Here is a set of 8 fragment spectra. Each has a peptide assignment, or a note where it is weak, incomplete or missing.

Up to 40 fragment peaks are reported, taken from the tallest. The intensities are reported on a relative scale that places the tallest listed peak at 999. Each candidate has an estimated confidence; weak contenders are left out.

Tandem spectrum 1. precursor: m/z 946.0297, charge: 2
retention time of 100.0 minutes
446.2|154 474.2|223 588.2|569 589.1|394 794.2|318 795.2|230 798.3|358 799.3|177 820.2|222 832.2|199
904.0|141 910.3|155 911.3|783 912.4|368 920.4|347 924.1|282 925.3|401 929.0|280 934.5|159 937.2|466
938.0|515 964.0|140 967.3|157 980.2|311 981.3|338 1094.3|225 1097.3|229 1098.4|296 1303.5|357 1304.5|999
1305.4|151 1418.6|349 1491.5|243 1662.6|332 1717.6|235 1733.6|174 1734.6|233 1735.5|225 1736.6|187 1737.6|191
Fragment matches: {"b(6)+": 911.3, "b(3)+": 588.2, "p-NH3++": 938.0, "p-H2O++": 937.2, "b(6)+ M+1": 912.4, "b(5)+": 798.3, "y(11)+": 1303.5, "y(6)+": 794.2, "y(8)+": 980.2, "b(8)+": 1097.3, "b(2)+": 474.2, "b(5)+ M+1": 799.3, "a(2)+": 446.2}
First choice: (tmt)-PFNPLLGETYELIR (likely, 70%) / something else (unlikely, 30%)

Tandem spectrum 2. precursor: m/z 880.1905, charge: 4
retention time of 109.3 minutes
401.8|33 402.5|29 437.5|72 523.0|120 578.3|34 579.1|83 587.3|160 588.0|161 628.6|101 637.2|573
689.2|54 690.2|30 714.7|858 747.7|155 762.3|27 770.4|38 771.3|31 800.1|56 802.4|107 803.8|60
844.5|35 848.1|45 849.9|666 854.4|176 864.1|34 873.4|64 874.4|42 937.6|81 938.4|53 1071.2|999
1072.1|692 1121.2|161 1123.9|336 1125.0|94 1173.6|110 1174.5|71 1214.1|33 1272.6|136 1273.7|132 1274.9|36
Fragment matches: {"y(17)++": 1123.9, "b(9)++": 587.3, "b(10)+": 1272.6, "b(10)+ M+1": 1273.7, "b(8)++": 523.0, "b(9)+": 1173.6, "b(5)+": 802.4, "b(9)+ M+1": 1174.5, "b(6)+": 873.4, "b(4)+": 689.2, "b(6)+ M+1": 874.4, "b(13)++": 770.4, "b(4)+ M+1": 690.2}
First choice: (tmt)-MNTLLANGEVPGLFEGDEYATLM(cam)TQC(cam)K(tmt) (unlikely, 35%) / something else (likely, 65%)

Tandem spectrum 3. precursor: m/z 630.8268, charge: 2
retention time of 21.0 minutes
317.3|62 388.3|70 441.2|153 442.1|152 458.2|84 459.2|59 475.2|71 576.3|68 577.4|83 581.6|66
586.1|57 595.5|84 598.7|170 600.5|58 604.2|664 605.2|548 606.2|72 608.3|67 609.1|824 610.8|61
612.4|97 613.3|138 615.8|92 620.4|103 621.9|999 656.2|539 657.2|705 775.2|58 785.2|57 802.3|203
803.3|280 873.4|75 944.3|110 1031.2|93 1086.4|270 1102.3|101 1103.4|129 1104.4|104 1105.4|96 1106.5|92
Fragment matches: {"b(4)+": 604.2, "y(6)+": 656.2, "b(6)+": 802.3, "y(4)-NH3+": 441.2, "y(4)+": 458.2, "b(3)+": 475.2, "b(2)+": 388.3, "a(4)+": 576.3, "b(1)+": 317.3, "y(7)+": 785.2, "b(4)-H2O+": 586.1}
First choice: (tmt)-SASEPTPGER selected as M+1 (confident, 99%)
Cleavages seen: 5 of 9

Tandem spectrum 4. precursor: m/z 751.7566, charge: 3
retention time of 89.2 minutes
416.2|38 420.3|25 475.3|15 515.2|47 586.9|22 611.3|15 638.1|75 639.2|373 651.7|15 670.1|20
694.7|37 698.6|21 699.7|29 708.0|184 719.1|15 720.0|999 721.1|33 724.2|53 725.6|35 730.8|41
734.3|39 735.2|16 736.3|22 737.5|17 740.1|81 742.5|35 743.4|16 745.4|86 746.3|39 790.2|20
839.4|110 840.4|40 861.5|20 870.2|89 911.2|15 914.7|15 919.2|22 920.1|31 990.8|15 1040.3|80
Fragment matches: {"b(11)++": 708.0, "y(7)+": 839.4, "b(14)++": 870.2, "b(5)+": 745.4, "b(17)++": 1040.3, "y(4)+": 515.2, "y(7)+ M+1": 840.4, "b(5)+ M+1": 746.3, "y(3)+": 416.2, "y(6)+": 742.5, "y(7)++": 420.3, "b(9)++": 586.9, "y(6)+ M+1": 743.4}
First choice: (tmt)-ALAFLPDNTNQPNIVQLR (probable, 90%)
Error: -0.0 ppm
Cleavages seen: 7 of 17
Specificity: one end was not made by the enzyme

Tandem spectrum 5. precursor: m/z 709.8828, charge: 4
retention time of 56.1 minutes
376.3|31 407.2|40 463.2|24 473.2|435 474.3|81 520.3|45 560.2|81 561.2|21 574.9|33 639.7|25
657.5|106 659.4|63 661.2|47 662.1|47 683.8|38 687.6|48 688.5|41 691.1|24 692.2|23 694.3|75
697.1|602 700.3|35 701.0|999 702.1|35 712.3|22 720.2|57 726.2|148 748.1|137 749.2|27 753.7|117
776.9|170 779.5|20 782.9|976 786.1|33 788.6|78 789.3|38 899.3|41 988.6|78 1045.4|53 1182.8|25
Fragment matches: {"y(2)+": 473.2, "y(5)+": 748.1, "y(2)+ M+1": 474.3, "y(3)+": 560.2, "b(16)++": 988.6, "y(4)+": 661.2, "b(9)++": 574.9, "y(1)+": 376.3, "y(5)+ M+1": 749.2, "y(3)+ M+1": 561.2}
First choice: (tmt)-PGSSQLVHIPEETQENISTSPK(tmt) (probable, 90%)
Error: +0.0 ppm
Cleavages seen: 7 of 21

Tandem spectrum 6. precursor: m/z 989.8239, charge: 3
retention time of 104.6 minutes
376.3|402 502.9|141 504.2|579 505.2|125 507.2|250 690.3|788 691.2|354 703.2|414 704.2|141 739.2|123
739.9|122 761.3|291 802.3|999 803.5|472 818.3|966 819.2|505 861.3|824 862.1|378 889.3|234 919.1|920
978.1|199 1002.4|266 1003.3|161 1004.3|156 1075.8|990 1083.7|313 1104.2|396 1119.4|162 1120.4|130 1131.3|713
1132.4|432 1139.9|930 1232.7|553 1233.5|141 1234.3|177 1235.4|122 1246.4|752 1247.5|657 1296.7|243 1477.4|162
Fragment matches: {"b(5)+": 802.3, "b(16)++": 1075.8, "y(5)+": 818.3, "b(18)++": 1139.9, "y(13)++": 919.1, "y(12)++": 861.3, "y(3)+": 690.3, "b(9)+": 1246.4, "b(8)+": 1131.3, "b(9)+ M+1": 1247.5, "y(2)+": 504.2, "b(19)++": 1232.7, "y(5)+ M+1": 819.2, "b(8)+ M+1": 1132.4, "b(4)+": 703.2, "y(1)+": 376.3, "b(17)++": 1104.2, "y(3)+ M+1": 691.2, "y(16)++": 1083.7, "y(4)+": 761.3, "b(7)+": 1002.4, "b(2)+": 507.2, "b(20)++": 1296.7, "b(6)+": 889.3, "y(8)+": 1234.3, "y(10)+": 1477.4, "y(7)+": 1119.4, "b(7)+ M+1": 1003.3, "b(4)+ M+1": 704.2, "y(6)++": 502.9, "y(7)+ M+1": 1120.4, "y(2)+ M+1": 505.2, "y(10)++": 739.2, "y(8)+ M+1": 1235.4}
First choice: (tmt)-NYPVVSIEDPFDQDDWGAWQK(tmt) (confident, 99%)
Error: +0.2 ppm
Cleavages seen: 16 of 20
Specificity: one end was not made by the enzyme

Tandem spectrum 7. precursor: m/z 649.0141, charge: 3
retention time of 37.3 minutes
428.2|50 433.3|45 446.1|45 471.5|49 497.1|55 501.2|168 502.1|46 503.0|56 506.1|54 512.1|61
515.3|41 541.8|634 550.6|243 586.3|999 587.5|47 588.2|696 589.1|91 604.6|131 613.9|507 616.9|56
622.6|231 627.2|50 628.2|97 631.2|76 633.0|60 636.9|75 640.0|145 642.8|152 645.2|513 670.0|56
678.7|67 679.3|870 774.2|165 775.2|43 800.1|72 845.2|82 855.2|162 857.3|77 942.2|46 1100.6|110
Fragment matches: {"b(11)++": 586.3, "b(13)++": 679.3, "y(3)+": 588.2, "b(10)-H2O++": 541.8, "y(4)+": 645.2, "b(10)++": 550.6, "b(3)+": 501.2, "y(5)+": 774.2, "b(7)+": 855.2, "b(10)+": 1100.6, "y(4)-NH3+": 628.2, "y(3)+ M+1": 589.1, "y(6)+": 845.2, "b(9)-H2O++": 506.1, "b(8)++": 471.5, "b(8)+": 942.2, "y(5)+ M+1": 775.2, "b(9)++": 515.3}
First choice: (tmt)-AEAPGTVSSAAEGPK(tmt)D (probable, 90%)
Error: -0.1 ppm
Cleavages seen: 8 of 15
Specificity: one end was not made by the enzyme

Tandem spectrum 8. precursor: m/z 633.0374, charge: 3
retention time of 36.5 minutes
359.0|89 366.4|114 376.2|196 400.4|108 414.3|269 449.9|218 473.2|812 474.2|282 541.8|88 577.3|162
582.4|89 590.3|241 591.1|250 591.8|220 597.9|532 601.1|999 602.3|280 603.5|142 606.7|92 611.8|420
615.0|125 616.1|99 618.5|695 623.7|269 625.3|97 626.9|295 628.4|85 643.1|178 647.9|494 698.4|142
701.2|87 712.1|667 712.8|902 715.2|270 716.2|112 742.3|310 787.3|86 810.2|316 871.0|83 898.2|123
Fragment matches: {"b(11)++": 712.8, "y(2)+": 473.2, "b(10)++": 647.9, "p-H2O+++": 626.9, "y(2)+ M+1": 474.2, "y(3)+": 602.3, "y(4)+": 715.2, "b(5)++": 414.3, "b(6)++": 449.9, "y(1)+": 376.2, "b(4)+": 698.4, "y(4)+ M+1": 716.2, "b(9)-H2O++": 582.4, "b(8)++": 541.8}
First choice: (tmt)-RTPNEAPSVLEPK(tmt) selected as M+1 (confident, 99%)
Cleavages seen: 8 of 12

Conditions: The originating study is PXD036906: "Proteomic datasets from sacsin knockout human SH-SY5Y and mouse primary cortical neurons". The sample was prepared from Mus musculus. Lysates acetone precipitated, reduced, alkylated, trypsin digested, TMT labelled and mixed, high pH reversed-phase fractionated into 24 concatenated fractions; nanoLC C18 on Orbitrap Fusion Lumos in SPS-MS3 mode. Enzyme: trypsin. Tandem mass spectra were obtained by CID. Fragment m/z values are accurate only to about 0.5.